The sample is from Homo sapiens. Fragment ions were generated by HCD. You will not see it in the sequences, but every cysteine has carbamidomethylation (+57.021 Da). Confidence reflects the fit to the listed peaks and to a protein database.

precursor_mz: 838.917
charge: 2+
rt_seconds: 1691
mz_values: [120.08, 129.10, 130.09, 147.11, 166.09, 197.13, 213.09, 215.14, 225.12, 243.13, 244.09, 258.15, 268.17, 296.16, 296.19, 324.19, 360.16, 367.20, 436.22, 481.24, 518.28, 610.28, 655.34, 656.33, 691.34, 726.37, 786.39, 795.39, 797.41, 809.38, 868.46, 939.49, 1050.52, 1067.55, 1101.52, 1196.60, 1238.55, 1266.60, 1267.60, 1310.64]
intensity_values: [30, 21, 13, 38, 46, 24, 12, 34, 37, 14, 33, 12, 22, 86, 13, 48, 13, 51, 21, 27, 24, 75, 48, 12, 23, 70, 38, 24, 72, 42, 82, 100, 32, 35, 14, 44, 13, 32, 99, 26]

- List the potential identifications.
  1. (-17.03)-QALANEQAAAAHELEK, probability 0.98

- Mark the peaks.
  m/z 129.10: y(1)-H2O
m/z 130.09: y(1)-NH3
m/z 147.11: y(1)
m/z 215.14: internal EL-CO
m/z 225.12: internal EL-H2O
m/z 243.13: internal EL
m/z 244.09: internal NE
m/z 258.15: y(2)-H2O
m/z 268.17: a(3)
m/z 296.16: b(3)
m/z 367.20: b(4)
m/z 481.24: b(5)
m/z 518.28: y(4)
m/z 610.28: b(6)
m/z 655.34: y(5)
m/z 691.34: y(13)++
m/z 726.37: y(6)
m/z 797.41: y(7)
m/z 809.38: b(8)
m/z 868.46: y(8)
m/z 939.49: y(9)
m/z 1050.52: y(10)-NH3
m/z 1067.55: y(10)
m/z 1196.60: y(11)
m/z 1310.64: y(12)

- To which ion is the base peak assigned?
  Identity of m/z 939.49: y(9) - the last 9 residues (AAAAHELEK), charge 1+.

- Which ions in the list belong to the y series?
  y1, y4, y5, y6, y7, y8, y9, y10, y11, y12 and y13.

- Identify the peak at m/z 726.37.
  That peak, m/z 726.37, is y(6): the last 6 residues (AHELEK), charge 1+.

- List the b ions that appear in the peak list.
  b3, b4, b5, b6 and b8.